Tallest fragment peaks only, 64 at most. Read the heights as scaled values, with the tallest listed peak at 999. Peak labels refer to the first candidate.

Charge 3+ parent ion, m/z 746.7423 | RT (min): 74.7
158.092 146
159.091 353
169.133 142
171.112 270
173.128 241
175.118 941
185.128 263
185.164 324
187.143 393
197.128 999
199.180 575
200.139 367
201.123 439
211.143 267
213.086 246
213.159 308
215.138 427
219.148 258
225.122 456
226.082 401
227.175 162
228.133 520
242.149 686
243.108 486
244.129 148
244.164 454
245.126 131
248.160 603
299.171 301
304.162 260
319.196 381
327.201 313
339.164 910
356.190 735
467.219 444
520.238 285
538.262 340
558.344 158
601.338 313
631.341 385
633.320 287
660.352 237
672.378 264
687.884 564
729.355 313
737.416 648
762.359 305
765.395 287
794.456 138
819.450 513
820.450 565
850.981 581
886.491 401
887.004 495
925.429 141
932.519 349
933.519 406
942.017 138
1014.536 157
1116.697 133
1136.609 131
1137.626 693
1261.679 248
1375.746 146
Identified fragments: a2 at 197.128 | b2 at 225.122 | y2 at 248.160 | internal-ANL at 299.171 | y3 at 319.196 | internal-NLV at 327.201 | b3 at 339.164 | internal-LNQ at 356.190 | b4 at 467.219 | b5 at 538.262 | y11^2+ at 631.341 | y12^2+ at 687.884 | y13^2+ at 737.416 | b7 at 765.395 | y15^2+ at 850.981 | y16^2+ at 886.491 | y8 at 932.519 | y8 iso1 at 933.519 | y17-NH3^2+ at 942.017 | y11 at 1261.679
Peptide candidates:
1) [Gln->pyro-Glu]-QLNQANLVISEIRNETIATK: 99%
PTMs: cyclisation to pyroglutamate on the N-terminus; Calculated mass: 2237.2016 Da; Mass error: +1.6 ppm; Cleavages seen: 10 of 19; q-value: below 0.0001; Source protein: ATP synthase subunit b, chloroplastic (atpF, A0T0E9); Location: 81-100; Neutral mass: 2237.205 Da; Residues whose order the peaks leave open: Q1-L2, N6-L7, S10-I12, R13-I17, T19-K20

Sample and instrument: The sample was taken from Phaeodactylum tricornutum. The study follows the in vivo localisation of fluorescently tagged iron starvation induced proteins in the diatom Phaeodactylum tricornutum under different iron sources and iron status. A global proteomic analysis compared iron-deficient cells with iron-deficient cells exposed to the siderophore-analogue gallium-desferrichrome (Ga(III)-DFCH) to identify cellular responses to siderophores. Recorded for this sample: material: cells. Digested with trypsin. Recorded on Q Exactive Plus.